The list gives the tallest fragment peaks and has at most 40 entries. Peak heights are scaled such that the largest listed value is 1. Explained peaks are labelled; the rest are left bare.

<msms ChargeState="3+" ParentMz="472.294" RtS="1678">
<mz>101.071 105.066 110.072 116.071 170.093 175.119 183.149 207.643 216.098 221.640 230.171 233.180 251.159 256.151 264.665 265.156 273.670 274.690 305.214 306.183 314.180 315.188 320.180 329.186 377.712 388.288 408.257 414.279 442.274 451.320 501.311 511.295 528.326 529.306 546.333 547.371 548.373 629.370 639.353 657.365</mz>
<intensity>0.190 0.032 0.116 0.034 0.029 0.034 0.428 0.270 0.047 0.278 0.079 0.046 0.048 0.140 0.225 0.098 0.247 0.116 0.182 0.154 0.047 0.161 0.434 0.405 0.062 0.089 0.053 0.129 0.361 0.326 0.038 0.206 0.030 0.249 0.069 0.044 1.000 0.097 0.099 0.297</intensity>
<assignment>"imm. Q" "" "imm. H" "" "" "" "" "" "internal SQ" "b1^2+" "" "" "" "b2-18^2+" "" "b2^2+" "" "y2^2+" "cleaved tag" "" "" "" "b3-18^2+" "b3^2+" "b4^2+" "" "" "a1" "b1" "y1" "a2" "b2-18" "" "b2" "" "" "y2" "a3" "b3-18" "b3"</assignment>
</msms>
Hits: {"(+304.21)-HSQPIPK(+304.21)": "very high"}
Molecular formula: C52[13C]14H109N13[15N]4O16
Calculated mass: 1413.8589 Da
Intensity explained: 70%
Bonds covered: 6 of 6
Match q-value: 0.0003
Protein: Pirin (PIR, O00625)
Residues: 182-188
Order not shown by the fragments: none

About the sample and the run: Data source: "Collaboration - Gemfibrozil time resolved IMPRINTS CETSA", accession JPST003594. The material is from Homo sapiens. Recorded for this sample: strain: PC3; fraction: 12. Digestion protease: trypsin. Mass spectrometer: Q Exactive. Fragmentation method: HCD.